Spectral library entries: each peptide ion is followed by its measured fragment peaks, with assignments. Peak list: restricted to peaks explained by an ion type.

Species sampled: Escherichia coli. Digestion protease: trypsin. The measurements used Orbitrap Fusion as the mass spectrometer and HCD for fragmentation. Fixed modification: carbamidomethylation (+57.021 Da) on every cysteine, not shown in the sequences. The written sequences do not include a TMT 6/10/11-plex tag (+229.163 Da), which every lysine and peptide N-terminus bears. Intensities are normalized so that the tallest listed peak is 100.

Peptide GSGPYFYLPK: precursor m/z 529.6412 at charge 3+
120.080(24) [immonium F]
136.075(39) [immonium Y]
237.171(21) [y2 2+]
287.198(2) [b1]
374.229(3) [b2]
376.281(22) [y1]
431.251(18) [b3]
473.334(100) [y2]
586.418(6) [y3]
663.372(16) [a5]
691.366(50) [b5]
749.481(2) [y4]
810.440(22) [a6]
838.434(47) [b6]
973.503(7) [a7]
1001.497(13) [b7]
Certainty: firm, 99%